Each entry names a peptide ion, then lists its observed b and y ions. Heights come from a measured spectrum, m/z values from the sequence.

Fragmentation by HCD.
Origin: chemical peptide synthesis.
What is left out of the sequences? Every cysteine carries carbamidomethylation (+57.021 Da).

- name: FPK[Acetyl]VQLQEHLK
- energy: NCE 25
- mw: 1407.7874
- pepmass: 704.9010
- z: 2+
     peak_mz       Height   Annotation
     147.113           40           y1
     245.128           60           b2
     260.197           60           y2
     397.256           80           y3
     415.234          290           b3
     514.302          190           b4
     526.298           70           y4
     575.306          240         b9++
     582.840          230         y9++
     631.367          999        y10++
     631.848          470        b10++
     642.361           70           b5
     654.357           70           y5
     755.445           50           b6
     767.441          120           y6
     883.504           30           b7
     895.500          280           y7
     994.568          290           y8
    1012.546           70           b8
    1149.605           70           b9
    1164.674          200           y9
    1262.689           30          b10

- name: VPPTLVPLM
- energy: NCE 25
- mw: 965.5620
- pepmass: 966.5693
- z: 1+
     peak_mz       Height   Annotation
     197.128           20           b2
     360.195           60           y3
     395.229           10           b4
     459.264           30           y4
     508.313          230           b5
     607.381          999           b6
     704.434           10           b7
     770.448           20           y7
     817.518           40           b8
     867.501           60           y8

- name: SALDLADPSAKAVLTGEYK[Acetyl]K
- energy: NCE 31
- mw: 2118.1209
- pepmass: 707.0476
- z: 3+
     peak_mz       Height   Annotation
     147.113           50           y1
     159.076          200           b2
     272.160           70           b3
     317.218          120           y2
     387.187          160           b4
     480.282          100           y3
     500.271           60           b5
     570.798           20        b12++
     571.309           20           b6
     625.361           20        y11++
     666.346          190           y5
     668.877           30        y12++
     686.336           20           b7
     717.404          999        y13++
     767.393          250           y6
     774.917          160        y14++
     810.436          260        y15++
     866.978          290        y16++
     880.477          240           y7
     924.491          480        y17++
     979.546          130           y8
     981.033          180        y18++
    1050.583          150           y9
    1140.589           70          b12
    1178.678           90          y10
    1239.658           20          b13
    1433.800           80          y13

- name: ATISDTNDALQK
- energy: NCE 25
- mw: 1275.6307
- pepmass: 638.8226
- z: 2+
     peak_mz       Height   Annotation
     147.113           90           y1
     173.092          220           b2
     275.171          110           y2
     286.176           50           b3
     373.208          110           b4
     388.255           80           y3
     459.293           70           y4
     488.235           40           b5
     496.238           20         y9++
     552.780          360        y10++
     574.320           60           y5
     589.283           30           b6
     603.304           40        y11++
     688.362          100           y6
     789.410          180           y7
     818.353           10           b8
     889.390           20           b9
     904.437          340           y8
     991.469          999           y9
    1002.474           20          b10
    1104.553          220          y10
    1130.532           20          b11

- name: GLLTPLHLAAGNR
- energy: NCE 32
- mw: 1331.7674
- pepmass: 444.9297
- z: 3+
     peak_mz       Height   Annotation
     171.113          360           b2
     175.119           60           y1
     284.197           70           b3
     289.162           10           y2
     346.183          110           y3
     369.704          999         y7++
     385.245           40           b4
     417.220          260           y4
     426.246          160         y8++
     474.772          849         y9++
     488.258          889           y5
     525.296          380        y10++
     581.838           40        y11++
     601.342          799           y6
     738.401          480           y7
     851.485          160           y8
     948.537          190           y9

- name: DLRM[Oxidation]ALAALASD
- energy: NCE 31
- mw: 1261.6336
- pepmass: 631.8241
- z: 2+
     peak_mz       Height   Annotation
     134.045           80           y1
     221.077          589           y2
     229.118           10           b2
     292.114          160           y3
     358.692           40         b6++
     385.219           20           b3
     394.210          250         b7++
     405.198           40           y4
     429.729          649         b8++
     476.235           20           y5
     486.271          200         b9++
     521.789           30        b10++
     565.305           20        b11++
     603.292           40           b5
     716.376           90           b6
     787.413          250           b7
     858.450          999           b8
     971.534          400           b9
    1042.571          260          b10

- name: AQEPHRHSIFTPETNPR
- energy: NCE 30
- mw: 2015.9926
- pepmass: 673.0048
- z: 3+
     peak_mz       Height   Annotation
     175.119           30           y1
     200.103          430           b2
     272.172          180           y2
     329.146          140           b3
     357.182          300         y6++
     386.215           20           y3
     407.706           60         y7++
     428.712          130         b7++
     472.228          529         b8++
     487.262          150           y4
     528.770          270         b9++
     563.257           20           b5
     602.305          270        b10++
     616.305           90           y5
     649.828           30        y11++
     652.828          170        b11++
     701.355           20        b12++
     713.358          999           y6
     719.358           90           b6
     727.879           90        y12++
     765.876           30        b13++
     796.408           70        y13++
     814.405          290           y7
     816.400           10        b14++
     844.934          829        y14++
     856.417           70           b7
     873.421           30        b15++
     909.456          290        y15++
     943.449           40           b8
     961.474          440           y8
    1056.533           40           b9
    1074.558           80           y9
    1161.590           50          y10
    1203.602           20          b10
    1304.649           30          b11

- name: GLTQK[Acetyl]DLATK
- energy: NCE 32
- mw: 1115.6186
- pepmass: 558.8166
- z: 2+
     peak_mz       Height   Annotation
     147.113          250           y1
     171.113          340           b2
     248.160          390           y2
     272.160          150           b3
     319.198          310           y3
     400.219           90           b4
     423.240          150         y7++
     432.282          250           y4
     473.764          440         y8++
     547.309          390           y5
     570.325           20           b5
     685.352           20           b6
     717.414          999           y6
     798.436           20           b7
     845.473          360           y7
     946.520          719           y8

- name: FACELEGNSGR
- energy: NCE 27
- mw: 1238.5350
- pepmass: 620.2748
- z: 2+
     peak_mz       Height   Annotation
     175.119           90           y1
     219.113          300           b2
     232.140           60           y2
     319.172           70           y3
     366.685           20         y7++
     379.143          320           b3
     433.215           90           y4
     490.237          799           y5
     508.186          230           b4
     511.222          819         y9++
     546.741           70        y10++
     619.279          999           y6
     621.270          100           b5
     732.363          919           y7
     750.313           50           b6
     861.406          619           y8
    1021.437          619           y9
    1092.474          140          y10

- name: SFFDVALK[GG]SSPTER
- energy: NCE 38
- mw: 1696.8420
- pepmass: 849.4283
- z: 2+
     peak_mz       Height   Annotation
     175.119          270           y1
     235.108          639           b2
     304.162           40           y2
     382.176          100           b3
     405.209           50           y3
     459.736           40         y7++
     497.203          290           b4
     502.262          320           y4
     516.278           40         y8++
     551.796           10         y9++
     589.294          300           y5
     596.271           60           b5
     601.330           20        y10++
     667.309           50           b6
     676.326          819           y6
     918.464          679           y7
    1031.548          599           y8
    1102.585          999           y9
    1201.654          270          y10
    1316.680          280          y11
    1463.749          120          y12

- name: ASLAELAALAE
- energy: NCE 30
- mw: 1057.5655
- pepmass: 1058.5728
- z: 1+
     peak_mz       Height   Annotation
     219.098          100           y2
     272.160          220           b3
     332.182           50           y3
     343.198          270           b4
     472.240          500           b5
     585.324          549           b6
     656.361          989           b7
     727.398          999           b8
     840.483          200           b9

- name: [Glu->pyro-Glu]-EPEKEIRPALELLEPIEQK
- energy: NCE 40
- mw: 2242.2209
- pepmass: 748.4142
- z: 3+
     peak_mz       Height   Annotation
     147.113          629           y1
     209.092          310           b2
     275.171          370           y2
     307.679           50         y5++
     338.135           50           b3
     404.214          250           y3
     432.732          120         b7++
     466.230           60           b4
     481.259           30         b8++
     516.777          180         b9++
     517.298          150           y4
     573.319          250        b10++
     595.272          250           b5
     614.351          599           y5
     637.841          999        b11++
     694.383          709        b12++
     708.356          130           b6
     743.393           90           y6
     750.925          160        b13++
     815.446          130        b14++
     856.477           40           y7
     864.457          200           b7
     969.562           40           y8
    1032.547           70           b9
    1066.602           40        y18++
    1145.631          100          b10
    1274.674          370          b11
    1387.758          180          b12
    1500.842           70          b13
    1629.885          160          b14